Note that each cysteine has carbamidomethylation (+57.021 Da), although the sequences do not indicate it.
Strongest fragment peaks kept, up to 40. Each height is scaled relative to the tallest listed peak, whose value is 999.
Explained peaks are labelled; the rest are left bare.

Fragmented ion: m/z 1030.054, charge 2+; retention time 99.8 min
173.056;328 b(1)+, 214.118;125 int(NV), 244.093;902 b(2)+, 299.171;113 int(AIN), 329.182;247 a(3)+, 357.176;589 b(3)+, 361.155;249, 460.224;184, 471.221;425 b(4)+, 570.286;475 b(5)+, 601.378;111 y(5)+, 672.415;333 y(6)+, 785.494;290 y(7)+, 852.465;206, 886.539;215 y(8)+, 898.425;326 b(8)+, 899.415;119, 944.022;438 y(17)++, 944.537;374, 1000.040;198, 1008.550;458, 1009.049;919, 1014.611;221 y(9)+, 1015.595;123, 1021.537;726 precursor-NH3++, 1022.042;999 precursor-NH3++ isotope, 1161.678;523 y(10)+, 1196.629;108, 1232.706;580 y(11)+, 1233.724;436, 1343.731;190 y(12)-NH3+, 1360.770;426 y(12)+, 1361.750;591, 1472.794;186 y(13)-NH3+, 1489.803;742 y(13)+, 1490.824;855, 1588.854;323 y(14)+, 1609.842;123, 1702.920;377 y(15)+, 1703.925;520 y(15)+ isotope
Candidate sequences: {"[Carbamyl]-EAINVEQAFQTIARNALK": "99%"}
Modified residues: carbamylation on the N-terminus; Bonds covered: 13 of 17; Species: Homo sapiens; Neutral mass: 2058.093 Da; Order not fixed by the main ion series: R14-K18

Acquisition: The sample material stems from Homo sapiens. The digesting enzyme was trypsin. Method used for fragmentation: HCD.